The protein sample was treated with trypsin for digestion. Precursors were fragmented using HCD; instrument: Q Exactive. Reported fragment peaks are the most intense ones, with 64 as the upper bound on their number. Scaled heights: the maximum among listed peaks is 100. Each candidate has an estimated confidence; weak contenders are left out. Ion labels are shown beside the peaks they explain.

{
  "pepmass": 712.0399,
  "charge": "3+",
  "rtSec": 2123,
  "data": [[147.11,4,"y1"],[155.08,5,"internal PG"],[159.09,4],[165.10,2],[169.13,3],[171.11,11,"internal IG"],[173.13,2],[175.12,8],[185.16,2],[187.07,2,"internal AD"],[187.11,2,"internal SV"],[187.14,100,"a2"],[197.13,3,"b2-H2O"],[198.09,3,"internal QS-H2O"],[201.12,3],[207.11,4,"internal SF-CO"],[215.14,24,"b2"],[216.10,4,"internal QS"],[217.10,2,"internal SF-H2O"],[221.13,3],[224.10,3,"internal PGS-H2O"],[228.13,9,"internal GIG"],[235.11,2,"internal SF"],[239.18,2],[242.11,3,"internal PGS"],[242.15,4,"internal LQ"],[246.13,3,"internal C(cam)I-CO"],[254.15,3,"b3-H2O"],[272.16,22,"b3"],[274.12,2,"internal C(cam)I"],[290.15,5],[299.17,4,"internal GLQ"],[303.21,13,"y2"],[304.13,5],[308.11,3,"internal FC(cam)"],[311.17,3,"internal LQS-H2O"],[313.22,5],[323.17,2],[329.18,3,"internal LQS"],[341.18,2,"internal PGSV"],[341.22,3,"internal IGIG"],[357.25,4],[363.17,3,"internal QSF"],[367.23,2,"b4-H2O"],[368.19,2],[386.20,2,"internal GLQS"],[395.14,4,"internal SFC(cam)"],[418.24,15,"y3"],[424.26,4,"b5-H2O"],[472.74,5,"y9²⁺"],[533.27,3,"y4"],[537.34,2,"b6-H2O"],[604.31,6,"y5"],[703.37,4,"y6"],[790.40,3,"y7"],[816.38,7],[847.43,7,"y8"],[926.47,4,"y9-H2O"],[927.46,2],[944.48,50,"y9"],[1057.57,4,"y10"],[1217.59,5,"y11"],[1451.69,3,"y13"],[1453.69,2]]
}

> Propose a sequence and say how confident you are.
- TIGIGLQSFC(cam)IPGSVADDRK (very high)

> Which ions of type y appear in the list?
y1, y2, y3, y4, y5, y6, y7, y8, y9, y10, y11 and y13.